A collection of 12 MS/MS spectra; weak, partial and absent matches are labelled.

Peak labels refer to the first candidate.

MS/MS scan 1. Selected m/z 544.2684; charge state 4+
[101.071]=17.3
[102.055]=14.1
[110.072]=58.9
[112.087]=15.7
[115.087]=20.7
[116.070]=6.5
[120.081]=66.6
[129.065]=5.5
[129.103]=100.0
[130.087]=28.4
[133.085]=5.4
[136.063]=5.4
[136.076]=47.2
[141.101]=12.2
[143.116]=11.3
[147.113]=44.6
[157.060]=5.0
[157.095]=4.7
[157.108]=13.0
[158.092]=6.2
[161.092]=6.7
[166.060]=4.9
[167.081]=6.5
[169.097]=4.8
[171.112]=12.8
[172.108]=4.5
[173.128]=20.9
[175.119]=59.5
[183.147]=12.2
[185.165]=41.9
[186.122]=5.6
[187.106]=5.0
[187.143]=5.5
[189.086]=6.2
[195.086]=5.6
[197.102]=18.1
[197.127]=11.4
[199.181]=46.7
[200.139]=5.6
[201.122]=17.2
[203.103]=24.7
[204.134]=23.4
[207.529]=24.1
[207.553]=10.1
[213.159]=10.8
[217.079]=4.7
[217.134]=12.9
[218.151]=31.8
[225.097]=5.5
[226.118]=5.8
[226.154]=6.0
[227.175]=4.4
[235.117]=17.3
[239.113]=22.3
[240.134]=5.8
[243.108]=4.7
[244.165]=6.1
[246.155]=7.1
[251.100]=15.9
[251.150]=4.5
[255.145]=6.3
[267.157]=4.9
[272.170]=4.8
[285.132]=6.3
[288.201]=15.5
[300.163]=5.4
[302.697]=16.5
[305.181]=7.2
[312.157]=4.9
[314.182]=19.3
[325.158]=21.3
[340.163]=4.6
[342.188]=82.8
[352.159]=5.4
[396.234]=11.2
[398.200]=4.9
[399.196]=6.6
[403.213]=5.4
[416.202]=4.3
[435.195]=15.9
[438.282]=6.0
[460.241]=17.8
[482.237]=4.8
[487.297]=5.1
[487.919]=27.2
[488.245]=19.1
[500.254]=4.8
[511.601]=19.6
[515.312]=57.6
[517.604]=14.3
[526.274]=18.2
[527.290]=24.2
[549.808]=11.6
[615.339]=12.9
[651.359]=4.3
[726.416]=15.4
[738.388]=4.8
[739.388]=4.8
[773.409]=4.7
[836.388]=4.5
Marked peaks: no assignments
Hits: not identified
Neutral mass: 2173.044 Da

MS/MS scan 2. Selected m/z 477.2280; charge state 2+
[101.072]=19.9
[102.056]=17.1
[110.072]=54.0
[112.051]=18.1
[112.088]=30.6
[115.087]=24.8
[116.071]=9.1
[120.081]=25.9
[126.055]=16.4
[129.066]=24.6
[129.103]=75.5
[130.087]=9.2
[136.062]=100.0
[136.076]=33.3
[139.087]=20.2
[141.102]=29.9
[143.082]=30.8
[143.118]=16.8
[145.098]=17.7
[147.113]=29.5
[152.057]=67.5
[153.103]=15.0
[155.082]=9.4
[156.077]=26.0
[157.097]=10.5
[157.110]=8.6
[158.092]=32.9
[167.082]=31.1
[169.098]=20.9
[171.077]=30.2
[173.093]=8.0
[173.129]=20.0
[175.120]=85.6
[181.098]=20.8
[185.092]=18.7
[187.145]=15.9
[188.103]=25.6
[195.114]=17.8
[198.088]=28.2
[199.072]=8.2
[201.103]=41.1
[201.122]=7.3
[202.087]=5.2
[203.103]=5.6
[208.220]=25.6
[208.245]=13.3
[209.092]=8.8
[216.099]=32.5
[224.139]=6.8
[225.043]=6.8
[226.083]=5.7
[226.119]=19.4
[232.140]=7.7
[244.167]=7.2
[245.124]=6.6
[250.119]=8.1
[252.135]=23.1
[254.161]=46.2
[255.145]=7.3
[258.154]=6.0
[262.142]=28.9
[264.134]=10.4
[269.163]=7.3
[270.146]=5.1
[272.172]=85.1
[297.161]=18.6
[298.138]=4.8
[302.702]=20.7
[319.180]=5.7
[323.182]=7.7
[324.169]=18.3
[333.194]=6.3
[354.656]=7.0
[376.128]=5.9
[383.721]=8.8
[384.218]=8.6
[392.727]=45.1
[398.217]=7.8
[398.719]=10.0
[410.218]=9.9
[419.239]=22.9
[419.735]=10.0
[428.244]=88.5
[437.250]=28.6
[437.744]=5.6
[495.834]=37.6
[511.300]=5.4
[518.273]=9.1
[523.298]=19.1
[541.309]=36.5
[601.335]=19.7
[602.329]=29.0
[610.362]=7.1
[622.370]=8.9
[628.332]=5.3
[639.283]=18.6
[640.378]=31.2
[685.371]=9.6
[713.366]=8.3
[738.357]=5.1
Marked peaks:
ion	m/z
b4+	428.244
y1+	175.120
y2+	272.172
y2-H2O+	254.161
y5-H3PO4+	541.309
y1-NH3+	158.092
b2+	216.099
y6-H3PO4+	640.378
immonium R-NH3	112.088
b2-H2O+	198.088
a2+	188.103
y5+	639.283
b3-H2O+	297.161
y1-H2O+	157.110
b2-NH3+	199.072
y2-NH3+	255.145
y6+	738.357
b3-NH3+	298.138
Hits: {"NTVLSS(+79.97)PR": 0.65, "NTVLS(+79.97)SPR": 0.10}
Neutral mass: 952.441 Da

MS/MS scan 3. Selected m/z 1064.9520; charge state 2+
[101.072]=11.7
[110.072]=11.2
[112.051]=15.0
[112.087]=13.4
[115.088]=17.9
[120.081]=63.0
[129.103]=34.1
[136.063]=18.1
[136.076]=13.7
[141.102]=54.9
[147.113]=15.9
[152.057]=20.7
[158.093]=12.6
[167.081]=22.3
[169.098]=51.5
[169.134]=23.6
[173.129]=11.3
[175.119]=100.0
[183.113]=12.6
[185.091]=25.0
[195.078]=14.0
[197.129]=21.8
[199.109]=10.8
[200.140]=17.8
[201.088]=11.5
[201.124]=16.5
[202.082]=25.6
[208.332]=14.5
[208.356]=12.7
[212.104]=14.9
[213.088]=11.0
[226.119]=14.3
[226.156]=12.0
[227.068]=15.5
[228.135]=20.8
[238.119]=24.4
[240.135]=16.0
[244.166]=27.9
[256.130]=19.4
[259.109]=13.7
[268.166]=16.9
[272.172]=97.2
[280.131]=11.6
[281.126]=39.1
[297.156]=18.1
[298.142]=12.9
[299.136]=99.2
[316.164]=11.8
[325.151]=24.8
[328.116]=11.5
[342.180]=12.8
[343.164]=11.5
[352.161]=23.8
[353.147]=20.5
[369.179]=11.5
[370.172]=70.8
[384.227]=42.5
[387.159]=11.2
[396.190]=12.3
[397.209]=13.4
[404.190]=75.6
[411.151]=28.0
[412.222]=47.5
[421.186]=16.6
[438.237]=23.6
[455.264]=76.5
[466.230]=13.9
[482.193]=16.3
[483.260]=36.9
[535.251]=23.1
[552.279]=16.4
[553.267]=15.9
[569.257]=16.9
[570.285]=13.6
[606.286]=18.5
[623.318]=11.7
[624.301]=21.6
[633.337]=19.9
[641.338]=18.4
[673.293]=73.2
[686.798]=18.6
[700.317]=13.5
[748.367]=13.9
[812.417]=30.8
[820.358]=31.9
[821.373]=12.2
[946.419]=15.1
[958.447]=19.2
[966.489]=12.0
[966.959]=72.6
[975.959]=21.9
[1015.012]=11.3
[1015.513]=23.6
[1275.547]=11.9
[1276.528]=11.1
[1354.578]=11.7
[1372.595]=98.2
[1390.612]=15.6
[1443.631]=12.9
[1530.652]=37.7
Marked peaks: no assignments
Hits: no peptide assigned
Neutral mass: 2127.889 Da

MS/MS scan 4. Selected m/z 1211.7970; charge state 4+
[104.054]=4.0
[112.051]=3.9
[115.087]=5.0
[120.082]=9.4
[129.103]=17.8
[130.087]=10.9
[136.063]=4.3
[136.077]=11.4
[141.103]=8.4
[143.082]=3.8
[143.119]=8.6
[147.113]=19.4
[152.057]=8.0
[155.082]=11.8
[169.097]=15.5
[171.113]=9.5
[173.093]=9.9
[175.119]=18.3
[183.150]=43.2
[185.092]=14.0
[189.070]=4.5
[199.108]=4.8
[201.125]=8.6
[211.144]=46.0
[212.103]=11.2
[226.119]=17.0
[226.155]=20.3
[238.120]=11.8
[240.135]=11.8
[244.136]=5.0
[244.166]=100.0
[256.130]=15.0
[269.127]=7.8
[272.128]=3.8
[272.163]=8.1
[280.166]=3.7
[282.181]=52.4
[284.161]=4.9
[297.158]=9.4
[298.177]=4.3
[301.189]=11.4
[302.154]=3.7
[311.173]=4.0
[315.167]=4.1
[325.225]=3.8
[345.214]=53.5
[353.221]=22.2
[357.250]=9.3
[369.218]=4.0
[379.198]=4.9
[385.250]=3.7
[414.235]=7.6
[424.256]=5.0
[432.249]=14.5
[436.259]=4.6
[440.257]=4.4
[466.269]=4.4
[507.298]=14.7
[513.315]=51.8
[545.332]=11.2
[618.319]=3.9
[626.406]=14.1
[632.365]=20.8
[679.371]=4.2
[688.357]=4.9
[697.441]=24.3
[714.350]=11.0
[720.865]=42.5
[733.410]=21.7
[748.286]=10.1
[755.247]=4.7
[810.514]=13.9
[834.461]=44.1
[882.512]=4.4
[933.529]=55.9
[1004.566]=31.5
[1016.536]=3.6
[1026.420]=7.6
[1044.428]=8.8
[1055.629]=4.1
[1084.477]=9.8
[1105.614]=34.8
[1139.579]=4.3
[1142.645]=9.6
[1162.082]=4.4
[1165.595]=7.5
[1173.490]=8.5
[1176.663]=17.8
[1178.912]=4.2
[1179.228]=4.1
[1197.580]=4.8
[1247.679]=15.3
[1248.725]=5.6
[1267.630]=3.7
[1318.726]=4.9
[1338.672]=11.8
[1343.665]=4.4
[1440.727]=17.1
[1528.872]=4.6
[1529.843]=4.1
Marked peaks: no assignments
Hits: unassigned
Neutral mass: 4843.159 Da

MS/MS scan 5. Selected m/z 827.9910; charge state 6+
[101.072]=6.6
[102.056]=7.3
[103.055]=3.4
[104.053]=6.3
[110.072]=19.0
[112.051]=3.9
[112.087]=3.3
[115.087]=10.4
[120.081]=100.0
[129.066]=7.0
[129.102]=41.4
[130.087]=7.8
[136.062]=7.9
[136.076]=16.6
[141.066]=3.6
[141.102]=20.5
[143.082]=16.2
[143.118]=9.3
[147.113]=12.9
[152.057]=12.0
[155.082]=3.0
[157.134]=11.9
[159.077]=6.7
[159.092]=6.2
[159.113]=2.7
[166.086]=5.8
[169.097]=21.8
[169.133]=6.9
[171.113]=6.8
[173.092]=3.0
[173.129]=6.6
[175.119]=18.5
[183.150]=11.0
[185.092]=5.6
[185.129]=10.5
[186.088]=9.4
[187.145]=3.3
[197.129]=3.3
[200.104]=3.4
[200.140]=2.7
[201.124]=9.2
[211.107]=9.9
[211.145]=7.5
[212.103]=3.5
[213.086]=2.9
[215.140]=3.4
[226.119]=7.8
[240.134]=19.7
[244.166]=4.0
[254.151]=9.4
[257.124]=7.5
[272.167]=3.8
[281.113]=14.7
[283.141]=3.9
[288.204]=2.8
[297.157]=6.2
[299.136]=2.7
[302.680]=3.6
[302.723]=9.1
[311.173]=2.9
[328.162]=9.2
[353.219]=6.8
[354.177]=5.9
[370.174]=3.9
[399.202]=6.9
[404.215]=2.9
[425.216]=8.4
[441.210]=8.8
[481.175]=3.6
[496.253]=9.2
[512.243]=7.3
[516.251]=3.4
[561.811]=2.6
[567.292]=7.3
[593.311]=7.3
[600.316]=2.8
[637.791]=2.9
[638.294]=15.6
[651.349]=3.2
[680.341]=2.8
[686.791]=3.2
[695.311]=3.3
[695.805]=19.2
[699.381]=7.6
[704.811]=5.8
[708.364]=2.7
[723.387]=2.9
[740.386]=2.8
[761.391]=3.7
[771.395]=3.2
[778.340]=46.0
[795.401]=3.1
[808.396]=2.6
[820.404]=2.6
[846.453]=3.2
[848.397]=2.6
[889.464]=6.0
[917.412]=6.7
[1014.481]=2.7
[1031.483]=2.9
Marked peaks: no assignments
Hits: unassigned
Neutral mass: 4961.902 Da

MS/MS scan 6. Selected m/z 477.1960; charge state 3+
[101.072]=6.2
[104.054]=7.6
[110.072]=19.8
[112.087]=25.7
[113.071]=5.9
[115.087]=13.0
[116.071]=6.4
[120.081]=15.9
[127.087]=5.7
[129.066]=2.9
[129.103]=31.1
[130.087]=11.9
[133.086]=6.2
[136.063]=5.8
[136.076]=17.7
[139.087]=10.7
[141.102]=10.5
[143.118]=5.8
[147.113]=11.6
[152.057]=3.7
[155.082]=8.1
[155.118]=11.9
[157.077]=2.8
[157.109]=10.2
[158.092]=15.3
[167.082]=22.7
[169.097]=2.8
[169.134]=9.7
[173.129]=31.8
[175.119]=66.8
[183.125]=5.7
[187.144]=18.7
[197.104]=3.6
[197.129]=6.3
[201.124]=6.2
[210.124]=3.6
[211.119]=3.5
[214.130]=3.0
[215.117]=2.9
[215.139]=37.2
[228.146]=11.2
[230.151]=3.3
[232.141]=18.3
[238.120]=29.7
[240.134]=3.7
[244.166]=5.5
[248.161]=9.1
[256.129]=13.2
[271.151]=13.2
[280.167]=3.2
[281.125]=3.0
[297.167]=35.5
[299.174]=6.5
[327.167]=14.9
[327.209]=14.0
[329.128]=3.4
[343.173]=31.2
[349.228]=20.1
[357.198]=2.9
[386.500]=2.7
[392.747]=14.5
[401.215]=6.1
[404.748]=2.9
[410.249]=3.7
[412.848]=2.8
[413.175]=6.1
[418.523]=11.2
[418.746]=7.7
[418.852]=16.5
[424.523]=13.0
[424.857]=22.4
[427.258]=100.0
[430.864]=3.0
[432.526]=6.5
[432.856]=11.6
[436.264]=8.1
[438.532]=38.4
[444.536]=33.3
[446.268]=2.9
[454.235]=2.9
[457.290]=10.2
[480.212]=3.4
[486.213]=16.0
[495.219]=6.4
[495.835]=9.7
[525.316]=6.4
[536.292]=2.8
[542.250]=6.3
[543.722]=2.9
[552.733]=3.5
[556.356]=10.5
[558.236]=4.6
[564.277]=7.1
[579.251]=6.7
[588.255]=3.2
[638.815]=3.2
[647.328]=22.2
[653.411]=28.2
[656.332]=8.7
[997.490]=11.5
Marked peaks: no assignments
Hits: none found
Neutral mass: 1428.566 Da

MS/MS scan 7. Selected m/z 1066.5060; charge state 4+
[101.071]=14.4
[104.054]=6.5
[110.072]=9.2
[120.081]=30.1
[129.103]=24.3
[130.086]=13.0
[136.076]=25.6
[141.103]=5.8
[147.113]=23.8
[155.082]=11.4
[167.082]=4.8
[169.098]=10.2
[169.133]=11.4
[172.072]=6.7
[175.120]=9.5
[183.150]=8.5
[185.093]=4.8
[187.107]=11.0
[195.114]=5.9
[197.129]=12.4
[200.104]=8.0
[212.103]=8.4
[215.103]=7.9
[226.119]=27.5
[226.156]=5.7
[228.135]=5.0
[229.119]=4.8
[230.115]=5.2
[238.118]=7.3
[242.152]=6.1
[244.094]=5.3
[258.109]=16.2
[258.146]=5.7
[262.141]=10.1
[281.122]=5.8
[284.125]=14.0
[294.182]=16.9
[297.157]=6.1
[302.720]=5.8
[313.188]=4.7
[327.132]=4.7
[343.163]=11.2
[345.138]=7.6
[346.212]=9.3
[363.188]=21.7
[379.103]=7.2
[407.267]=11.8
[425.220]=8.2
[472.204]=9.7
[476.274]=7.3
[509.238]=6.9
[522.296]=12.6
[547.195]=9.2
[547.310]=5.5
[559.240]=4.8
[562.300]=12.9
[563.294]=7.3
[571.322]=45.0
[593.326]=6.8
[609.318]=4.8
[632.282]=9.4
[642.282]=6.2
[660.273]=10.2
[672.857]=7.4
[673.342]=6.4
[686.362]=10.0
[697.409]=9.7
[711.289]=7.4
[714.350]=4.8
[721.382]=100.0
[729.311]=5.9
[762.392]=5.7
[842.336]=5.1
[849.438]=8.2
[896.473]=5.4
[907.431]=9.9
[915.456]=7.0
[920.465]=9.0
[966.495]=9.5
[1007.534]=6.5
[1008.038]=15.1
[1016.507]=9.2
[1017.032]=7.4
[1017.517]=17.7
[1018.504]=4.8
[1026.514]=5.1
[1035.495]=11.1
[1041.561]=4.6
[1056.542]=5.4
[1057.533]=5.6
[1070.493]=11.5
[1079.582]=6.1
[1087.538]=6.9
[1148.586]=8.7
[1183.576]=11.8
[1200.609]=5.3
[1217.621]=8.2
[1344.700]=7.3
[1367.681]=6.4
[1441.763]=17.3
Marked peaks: no assignments
Hits: no peptide assigned
Neutral mass: 4261.995 Da

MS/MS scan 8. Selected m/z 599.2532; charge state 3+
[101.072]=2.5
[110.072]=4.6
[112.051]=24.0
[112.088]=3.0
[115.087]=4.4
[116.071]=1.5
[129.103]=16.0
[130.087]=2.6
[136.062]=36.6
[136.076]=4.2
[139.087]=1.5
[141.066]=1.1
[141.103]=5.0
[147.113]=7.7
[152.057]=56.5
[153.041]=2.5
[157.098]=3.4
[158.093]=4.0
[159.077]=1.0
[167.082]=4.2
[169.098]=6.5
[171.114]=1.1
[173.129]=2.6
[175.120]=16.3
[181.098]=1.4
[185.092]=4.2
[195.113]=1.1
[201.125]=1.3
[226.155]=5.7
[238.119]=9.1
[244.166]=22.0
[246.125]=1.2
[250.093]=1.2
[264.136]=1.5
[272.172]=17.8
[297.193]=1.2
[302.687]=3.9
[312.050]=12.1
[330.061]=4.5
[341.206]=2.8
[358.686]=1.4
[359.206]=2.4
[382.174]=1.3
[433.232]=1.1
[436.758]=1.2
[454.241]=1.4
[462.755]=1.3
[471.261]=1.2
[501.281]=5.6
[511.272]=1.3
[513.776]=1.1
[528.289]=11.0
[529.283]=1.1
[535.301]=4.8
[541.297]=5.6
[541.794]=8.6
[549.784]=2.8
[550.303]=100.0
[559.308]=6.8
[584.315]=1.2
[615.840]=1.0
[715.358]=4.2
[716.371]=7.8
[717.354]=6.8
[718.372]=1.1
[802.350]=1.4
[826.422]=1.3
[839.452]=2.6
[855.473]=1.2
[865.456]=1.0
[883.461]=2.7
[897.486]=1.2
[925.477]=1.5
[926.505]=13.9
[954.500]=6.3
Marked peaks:
ion	m/z
y2+	272.172
y1+	175.120
y13-H3PO4++	717.354
b2-H3PO4+	167.082
y1-NH3+	158.093
immonium R-NH3	112.088
immonium Q	101.072
y3+	359.206
b4-H3PO4+	382.174
y5+	584.315
Hits: {"S(+79.97)PQSPRSPQS(+79.97)PQSPR": 0.20, "SPQS(+79.97)PRSPQS(+79.97)PQSPR": 0.10, "SPQSPRS(+79.97)PQS(+79.97)PQSPR": 0.05}
Neutral mass: 1794.738 Da

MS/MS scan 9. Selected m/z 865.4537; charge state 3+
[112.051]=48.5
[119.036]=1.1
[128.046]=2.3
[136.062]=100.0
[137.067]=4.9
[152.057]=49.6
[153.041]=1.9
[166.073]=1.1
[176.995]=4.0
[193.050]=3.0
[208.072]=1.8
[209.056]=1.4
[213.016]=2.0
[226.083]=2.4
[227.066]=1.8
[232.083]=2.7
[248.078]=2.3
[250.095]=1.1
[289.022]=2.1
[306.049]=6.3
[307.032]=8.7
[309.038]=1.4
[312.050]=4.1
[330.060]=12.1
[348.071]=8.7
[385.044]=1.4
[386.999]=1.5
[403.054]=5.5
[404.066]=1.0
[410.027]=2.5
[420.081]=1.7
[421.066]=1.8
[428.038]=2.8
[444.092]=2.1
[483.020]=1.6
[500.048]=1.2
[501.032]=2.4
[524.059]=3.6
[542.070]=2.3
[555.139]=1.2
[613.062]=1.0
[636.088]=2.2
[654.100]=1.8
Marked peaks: no assignments
Hits: unknown
Neutral mass: 2593.339 Da

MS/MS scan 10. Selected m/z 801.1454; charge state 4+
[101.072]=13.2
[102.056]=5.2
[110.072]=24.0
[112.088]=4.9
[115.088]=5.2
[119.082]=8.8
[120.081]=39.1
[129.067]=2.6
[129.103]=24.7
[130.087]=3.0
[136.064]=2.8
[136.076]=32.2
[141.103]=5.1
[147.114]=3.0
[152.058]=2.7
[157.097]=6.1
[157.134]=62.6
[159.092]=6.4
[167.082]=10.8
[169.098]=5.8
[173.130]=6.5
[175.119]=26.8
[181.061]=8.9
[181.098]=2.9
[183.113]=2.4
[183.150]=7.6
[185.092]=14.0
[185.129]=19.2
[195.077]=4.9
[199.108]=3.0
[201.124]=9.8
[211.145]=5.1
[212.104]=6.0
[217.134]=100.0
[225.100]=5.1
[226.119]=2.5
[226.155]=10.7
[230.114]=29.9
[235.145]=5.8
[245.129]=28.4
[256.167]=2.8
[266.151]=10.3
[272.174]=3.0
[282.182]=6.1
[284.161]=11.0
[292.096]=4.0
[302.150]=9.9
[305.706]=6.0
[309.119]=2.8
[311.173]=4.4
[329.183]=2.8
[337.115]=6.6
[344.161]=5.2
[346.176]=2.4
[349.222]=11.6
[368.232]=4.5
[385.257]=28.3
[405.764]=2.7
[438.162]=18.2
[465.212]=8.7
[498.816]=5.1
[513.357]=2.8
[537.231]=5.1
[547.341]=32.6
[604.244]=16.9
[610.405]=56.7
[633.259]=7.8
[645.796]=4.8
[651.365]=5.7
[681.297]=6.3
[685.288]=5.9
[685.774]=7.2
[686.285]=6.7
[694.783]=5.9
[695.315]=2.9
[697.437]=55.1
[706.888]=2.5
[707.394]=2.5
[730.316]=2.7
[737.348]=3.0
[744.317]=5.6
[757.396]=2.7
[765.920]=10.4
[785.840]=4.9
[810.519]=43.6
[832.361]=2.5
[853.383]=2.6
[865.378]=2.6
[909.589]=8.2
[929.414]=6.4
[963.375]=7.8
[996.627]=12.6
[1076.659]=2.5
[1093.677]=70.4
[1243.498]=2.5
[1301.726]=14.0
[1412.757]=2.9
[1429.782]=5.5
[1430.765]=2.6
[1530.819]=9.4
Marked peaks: no assignments
Hits: not identified
Neutral mass: 3200.552 Da

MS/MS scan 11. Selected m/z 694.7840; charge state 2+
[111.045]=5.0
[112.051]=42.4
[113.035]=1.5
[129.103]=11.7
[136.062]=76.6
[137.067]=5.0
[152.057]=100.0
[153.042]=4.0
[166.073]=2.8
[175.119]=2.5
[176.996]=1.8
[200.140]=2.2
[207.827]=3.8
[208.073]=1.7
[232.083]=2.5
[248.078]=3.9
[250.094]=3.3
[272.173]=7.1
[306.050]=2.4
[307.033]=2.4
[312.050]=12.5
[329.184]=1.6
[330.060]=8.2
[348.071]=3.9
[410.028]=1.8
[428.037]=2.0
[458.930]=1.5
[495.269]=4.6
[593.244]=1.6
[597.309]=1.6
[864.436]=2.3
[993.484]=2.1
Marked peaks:
ion	m/z
y2+	272.173
y5-H3PO4+	495.269
y1+	175.119
b2+	200.140
b3+	329.184
y5+	593.244
Hits: {"AKES(+79.97)GGSVPGS(+79.97)PR": 0.65, "AKESGGS(+79.97)VPGS(+79.97)PR": 0.25}
Protein match: VHS domain-containing protein (NCU04724, Q7S6I0)
Organism: Neurospora crassa
Neutral mass: 1387.553 Da

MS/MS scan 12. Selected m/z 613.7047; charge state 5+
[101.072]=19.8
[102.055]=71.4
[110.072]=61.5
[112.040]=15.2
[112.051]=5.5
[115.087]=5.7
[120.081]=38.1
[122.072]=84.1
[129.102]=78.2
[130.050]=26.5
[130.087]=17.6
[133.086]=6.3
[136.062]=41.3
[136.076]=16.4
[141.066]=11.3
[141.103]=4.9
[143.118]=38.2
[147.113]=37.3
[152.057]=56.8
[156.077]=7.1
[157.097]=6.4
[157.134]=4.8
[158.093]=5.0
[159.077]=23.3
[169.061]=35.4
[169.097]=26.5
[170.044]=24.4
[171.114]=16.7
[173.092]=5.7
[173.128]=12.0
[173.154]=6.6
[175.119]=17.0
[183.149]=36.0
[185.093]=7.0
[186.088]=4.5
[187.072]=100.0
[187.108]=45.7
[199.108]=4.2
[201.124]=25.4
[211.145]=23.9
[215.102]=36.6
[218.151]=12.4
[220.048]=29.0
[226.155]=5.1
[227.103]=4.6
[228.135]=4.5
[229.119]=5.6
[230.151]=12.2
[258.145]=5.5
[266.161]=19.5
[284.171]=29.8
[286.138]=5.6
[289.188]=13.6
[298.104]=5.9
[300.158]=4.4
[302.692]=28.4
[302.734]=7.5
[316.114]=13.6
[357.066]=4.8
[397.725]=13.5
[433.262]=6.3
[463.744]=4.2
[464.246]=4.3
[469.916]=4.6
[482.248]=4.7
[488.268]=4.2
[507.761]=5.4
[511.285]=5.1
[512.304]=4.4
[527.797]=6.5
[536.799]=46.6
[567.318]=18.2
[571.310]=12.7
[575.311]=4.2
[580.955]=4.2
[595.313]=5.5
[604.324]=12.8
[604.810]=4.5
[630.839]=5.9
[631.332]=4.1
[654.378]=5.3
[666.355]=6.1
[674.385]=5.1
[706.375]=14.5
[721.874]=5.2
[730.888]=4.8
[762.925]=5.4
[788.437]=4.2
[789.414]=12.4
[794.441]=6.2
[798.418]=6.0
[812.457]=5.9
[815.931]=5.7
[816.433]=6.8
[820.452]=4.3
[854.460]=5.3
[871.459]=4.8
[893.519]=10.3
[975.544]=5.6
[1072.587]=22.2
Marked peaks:
ion	m/z
b2+	187.072
y1-H2O+	129.102
a1+	102.055
immonium H	110.072
y9++	536.799
y1+	147.113
b2-H2O+	169.061
y2+	284.171
b1+	130.050
a2+	159.077
y9+	1072.587
immonium Q	101.072
y2-H2O+	266.161
y1-NH3+	130.087
b3+	316.114
y5-NH3+	604.324
y10-H2O++	571.310
y15++ isotope	816.433
y9-H2O++	527.797
y12++	666.355
b3-H2O+	298.104
y11++	630.839
y15++	815.931
y8+	975.544
TSP internal	286.138
PLTKVD internal	654.378
b8+	854.460
y13-H2O++	721.874
y16-NH3++	871.459
y13++	730.888
b12-H3PO4++	604.810
GLE internal	300.158
y8++	488.268
Hits: {"(+42.01)-SGEPLTKVDS(+79.97)AVQGLEATSPPKESHIHK": 0.45, "(+42.01)-SGEPLTKVDSAVQGLEATS(+79.97)PPKESHIHK": 0.30, "(+42.01)-SGEPLT(+79.97)KVDSAVQGLEATSPPKESHIHK": 0.10}
Protein match: DUF6699 domain-containing protein (NCU05498, Q7S6U1)
Organism: Neurospora crassa
Neutral mass: 3063.487 Da

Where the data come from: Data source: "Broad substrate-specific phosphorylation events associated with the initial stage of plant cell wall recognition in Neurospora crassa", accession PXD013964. The sample material stems from Neurospora crassa. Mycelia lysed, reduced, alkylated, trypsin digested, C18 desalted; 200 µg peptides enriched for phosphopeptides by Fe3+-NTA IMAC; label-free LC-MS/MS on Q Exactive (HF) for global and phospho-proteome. Digestion protease: trypsin.